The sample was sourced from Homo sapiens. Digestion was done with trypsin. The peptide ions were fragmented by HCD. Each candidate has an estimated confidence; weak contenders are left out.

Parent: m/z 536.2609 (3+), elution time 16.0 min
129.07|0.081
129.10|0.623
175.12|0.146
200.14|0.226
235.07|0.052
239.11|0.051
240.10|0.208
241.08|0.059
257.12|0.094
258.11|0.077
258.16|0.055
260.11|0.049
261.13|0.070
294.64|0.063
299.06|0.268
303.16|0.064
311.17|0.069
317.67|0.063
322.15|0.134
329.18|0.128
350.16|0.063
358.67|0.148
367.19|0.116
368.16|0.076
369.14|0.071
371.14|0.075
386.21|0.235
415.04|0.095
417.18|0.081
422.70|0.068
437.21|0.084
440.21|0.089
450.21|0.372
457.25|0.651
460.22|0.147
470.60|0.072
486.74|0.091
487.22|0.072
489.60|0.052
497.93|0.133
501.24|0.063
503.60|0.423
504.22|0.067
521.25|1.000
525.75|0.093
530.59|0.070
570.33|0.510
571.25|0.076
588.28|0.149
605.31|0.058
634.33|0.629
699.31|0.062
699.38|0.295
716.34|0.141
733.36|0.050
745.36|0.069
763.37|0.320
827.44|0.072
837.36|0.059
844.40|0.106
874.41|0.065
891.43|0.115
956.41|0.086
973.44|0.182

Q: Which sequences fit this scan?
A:
1) AKEMQQQELAQM(+15.99)R (secure, 99%)

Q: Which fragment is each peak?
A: 521.25 y4, 457.25 y4-64, 634.33 y5, 570.33 y5-64, 450.21 y3, 763.37 y6, 699.38 y6-64, 386.21 y3-64, 200.14 b2, 240.10 QE-18 internal, 973.44 b8, 588.28 b5, 358.67 b6^2+, 460.22 b4, 175.12 y1, 716.34 b6, 322.15 y2, 329.18 b3, 891.43 y7, 844.40 b7, 257.12 QQ internal, 956.41 b8-17, 437.21 y7-18^2+, 258.11 QE internal, 571.25 b5-17, 827.44 y7-64, 487.22 b8^2+, 530.59 p-17^3+, 261.13 y4^2+, 745.36 y6-18, 311.17 b3-18, 422.70 b7^2+, 504.22 y4-17, 874.41 y7-17, 294.64 b5^2+, 317.67 y5^2+, 350.16 b6-17^2+, 501.24 y8-18^2+, 699.31 b6-17, 258.16 y2-64, 260.11 MQ internal

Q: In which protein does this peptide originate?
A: Transcription initiation factor TFIID subunit 4 (TAF4, O00268), residues 988 to 1000.